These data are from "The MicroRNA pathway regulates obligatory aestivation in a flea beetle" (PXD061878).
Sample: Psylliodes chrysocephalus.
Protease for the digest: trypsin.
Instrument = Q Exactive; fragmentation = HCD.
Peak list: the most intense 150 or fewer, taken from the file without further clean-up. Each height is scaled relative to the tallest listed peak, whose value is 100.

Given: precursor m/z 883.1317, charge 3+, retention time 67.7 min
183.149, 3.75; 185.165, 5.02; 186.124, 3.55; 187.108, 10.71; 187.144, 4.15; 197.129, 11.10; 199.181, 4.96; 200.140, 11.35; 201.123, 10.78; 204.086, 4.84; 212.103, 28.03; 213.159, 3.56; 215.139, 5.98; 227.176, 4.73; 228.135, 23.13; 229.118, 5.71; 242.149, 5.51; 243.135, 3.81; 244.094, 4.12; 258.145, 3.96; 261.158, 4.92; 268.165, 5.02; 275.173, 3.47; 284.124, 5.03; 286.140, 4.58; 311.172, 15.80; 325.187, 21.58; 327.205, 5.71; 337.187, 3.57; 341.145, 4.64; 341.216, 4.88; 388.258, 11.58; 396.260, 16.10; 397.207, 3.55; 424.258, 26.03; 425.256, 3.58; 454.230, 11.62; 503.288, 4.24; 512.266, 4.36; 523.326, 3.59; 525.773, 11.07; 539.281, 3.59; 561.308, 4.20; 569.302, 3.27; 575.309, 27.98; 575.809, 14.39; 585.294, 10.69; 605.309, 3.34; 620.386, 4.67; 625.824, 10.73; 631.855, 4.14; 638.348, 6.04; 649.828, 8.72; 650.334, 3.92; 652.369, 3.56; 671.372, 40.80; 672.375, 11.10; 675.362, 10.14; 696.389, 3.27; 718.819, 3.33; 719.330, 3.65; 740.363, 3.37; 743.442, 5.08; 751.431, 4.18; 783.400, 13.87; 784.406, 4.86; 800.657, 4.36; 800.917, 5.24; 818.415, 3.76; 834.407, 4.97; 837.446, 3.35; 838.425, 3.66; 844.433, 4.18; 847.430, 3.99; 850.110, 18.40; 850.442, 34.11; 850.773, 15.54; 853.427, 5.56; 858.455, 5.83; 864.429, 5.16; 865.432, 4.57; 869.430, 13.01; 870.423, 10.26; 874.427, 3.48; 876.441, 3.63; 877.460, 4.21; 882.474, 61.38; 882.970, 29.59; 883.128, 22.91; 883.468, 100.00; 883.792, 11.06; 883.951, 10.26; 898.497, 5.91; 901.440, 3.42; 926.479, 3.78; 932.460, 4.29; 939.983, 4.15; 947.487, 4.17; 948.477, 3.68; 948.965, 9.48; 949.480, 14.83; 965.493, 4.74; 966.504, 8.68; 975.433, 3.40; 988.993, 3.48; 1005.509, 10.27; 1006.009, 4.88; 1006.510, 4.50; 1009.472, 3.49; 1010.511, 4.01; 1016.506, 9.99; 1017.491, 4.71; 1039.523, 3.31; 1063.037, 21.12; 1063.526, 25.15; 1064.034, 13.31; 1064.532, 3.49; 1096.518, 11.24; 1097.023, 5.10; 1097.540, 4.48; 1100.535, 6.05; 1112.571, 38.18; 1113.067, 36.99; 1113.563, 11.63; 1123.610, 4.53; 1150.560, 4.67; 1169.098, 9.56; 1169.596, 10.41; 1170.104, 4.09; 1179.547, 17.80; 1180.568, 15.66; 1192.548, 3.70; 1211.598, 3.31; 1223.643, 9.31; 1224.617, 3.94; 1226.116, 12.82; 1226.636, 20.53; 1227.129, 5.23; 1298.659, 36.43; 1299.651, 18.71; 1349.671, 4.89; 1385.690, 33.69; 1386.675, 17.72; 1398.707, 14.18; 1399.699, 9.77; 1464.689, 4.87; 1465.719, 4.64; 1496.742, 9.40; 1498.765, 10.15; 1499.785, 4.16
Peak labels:
275.173 → y2
388.258 → y3
503.288 → y4
671.372 → y6
898.497 → y8
1298.659 → y12
649.828 → y12++
1385.690 → y13
1498.765 → y14
818.415 → y15++
948.965 → y18++
1005.509 → y19++
1063.037 → y20++
1112.571 → y21++
1169.098 → y22++
1226.116 → y23++
850.110 → y24+++
197.129 → b2
311.172 → b3
424.258 → b4
523.326 → b5
638.348 → b6
751.431 → b7
575.309 → b11++
631.855 → b12++
675.362 → b13++
932.460 → b18++
988.993 → b19++
258.145 → y2-NH3
243.135 → y4-H2O++
1010.511 → y9-NH3
1097.540 → y10-NH3
939.983 → y18-H2O++
396.260 → a4
877.460 → p-NH3+++
883.128 → p+++
228.135 → int. IGG
284.124 → int. PAD
286.140 → int. DIG
325.187 → int. PNI
327.205 → int. NIV
397.207 → int. LPAD
454.230 → int. ENLP
539.281 → int. PNIVD
652.369 → int. PNIVDI
575.809 → b11++ M+1
650.334 → y12++ M+1
672.375 → y6 M+1
850.442 → y24+++ M+1
850.773 → y24+++ M+2
1006.009 → y19++ M+1
1006.510 → y19++ M+2
1113.067 → y21++ M+1
1113.563 → y21++ M+2
1169.596 → y22++ M+1
1170.104 → y22++ M+2
Candidate sequences:
* VPNIVDIGGFHISPSSENLPADLQK (prob. 99%)
Mods: none; Calculated monoisotopic mass: 2646.3653 Da; Intensity explained: 45%; Backbone bonds with an ion: 17 of 24; Taxon: Psylliodes chrysocephalus; Observed mass: 2646.373 Da; Residues whose order the peaks leave open: G8-F10, P14-E17, P20-A21, Q24-K25